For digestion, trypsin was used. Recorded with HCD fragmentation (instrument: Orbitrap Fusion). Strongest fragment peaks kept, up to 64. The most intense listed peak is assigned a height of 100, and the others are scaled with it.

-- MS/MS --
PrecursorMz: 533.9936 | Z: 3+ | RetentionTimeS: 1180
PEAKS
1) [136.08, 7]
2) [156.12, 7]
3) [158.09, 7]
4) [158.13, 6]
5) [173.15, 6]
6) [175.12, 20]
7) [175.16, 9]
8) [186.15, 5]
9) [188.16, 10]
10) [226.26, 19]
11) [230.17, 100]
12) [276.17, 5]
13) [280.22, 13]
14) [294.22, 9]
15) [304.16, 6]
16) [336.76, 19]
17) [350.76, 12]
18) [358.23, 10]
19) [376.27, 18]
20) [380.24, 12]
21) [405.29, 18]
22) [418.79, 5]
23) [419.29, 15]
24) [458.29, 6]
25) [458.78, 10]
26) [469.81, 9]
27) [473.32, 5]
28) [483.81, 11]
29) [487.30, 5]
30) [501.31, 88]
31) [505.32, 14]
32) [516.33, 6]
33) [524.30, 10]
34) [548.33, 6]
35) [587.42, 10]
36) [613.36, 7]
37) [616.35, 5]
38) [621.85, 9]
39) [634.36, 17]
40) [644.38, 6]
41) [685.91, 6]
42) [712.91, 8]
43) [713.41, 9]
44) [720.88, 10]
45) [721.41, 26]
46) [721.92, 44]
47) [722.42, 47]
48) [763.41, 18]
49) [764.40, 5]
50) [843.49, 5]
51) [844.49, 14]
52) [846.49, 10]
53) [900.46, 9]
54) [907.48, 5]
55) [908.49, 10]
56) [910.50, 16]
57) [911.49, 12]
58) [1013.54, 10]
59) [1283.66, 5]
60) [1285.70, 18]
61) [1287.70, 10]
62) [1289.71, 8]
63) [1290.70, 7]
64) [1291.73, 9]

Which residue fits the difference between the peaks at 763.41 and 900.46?
The separation is 137.05, consistent with histidine (H) at residue mass 137.06.

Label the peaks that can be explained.
376.27 [y_1 +K[TMT6plex]] | 505.32 [y_2 +E] | 634.36 [y_3 +E] | 763.41 [y_4 +E] | 900.46 [y_5 +H] | 1013.54 [y_6 +L] | 587.42 [b_1 +[TMT6plex]-K[TMT6plex]] | 294.22 [b_1^2+] | 350.76 [b_2^2+ +L] | 419.29 [b_3^2+ +H] | 483.81 [b_4^2+ +E] | 548.33 [b_5^2+ +E] | 487.30 [y_2-18] | 616.35 [y_3-18] | 230.17 [cleaved tag]

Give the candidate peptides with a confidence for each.
- [TMT6plex]-K[TMT6plex]LHEEEK[TMT6plex], 99%

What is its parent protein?
Intersectin-1 (ITSN1, Q15811), residues 675 to 681.

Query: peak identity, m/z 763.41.
mz=763.41; ion=y_4; description=the last 4 residues (EEEK), charge 1+

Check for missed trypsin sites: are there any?
1, namely after K1.